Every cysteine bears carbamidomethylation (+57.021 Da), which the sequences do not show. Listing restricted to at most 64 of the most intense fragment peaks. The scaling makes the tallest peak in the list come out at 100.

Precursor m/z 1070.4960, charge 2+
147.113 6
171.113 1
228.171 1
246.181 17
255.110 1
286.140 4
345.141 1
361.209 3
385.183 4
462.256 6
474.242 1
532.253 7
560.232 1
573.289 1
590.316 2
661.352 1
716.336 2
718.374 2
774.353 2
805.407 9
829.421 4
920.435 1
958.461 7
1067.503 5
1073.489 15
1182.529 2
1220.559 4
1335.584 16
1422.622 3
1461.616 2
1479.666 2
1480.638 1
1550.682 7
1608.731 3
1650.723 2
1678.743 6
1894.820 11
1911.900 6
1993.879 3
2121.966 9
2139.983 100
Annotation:
- y1, 147.113
- y2-18, 228.171
- y2, 246.181
- internal-QTD, 345.141
- y3, 361.209
- b3, 385.183
- y4, 462.256
- b4, 532.253
- y5-17, 573.289
- y5, 590.316
- y6, 661.352
- b6, 716.336
- y7, 718.374
- y8, 805.407
- b7, 829.421
- y9, 920.435
- b8, 958.461
- y10, 1067.503
- b9, 1073.489
- y11, 1182.529
- b10, 1220.559
- b11, 1335.584
- b12, 1422.622
- b13-18, 1461.616
- b14, 1550.682
- y15, 1608.731
- b15, 1678.743
- b17, 1894.820
- y17, 1911.900
- b18, 1993.879
- precursor, 2139.983
Proposed sequence: [Acetyl]-ADRFPSLEDFDSGAQTDVK (confidence 0.99)
Mods: acetylation on the N-terminus | Mass error: +0.8 ppm | Bonds covered: 16 of 18 | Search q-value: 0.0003 | Precursor neutral mass: 2138.977 Da | Residues the ladder does not order: A1-D2, P5-S6

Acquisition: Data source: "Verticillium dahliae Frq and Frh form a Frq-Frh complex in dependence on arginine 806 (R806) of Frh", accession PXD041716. The sample analysed here came from Verticillium dahliae JR2. Mycelia grown 2 days in simulated xylem medium in light; GFP-trap pull-down; chloroform-methanol extraction; trypsin digestion with RapiGest; StageTip cleanup; LC-MS/MS on Q Exactive HF (HCD); MaxQuant/Perseus label-free analysis. Experimental condition: strain: JR2; material: mycelium; medium: simulated xylem medium; time: 2 days; extract: GFP pull-down eluate. Proteins were digested with trypsin. Tandem mass spectra were obtained on Q Exactive HF. Fragment peaks have been charge-reduced to 1+ wherever their charge could be determined.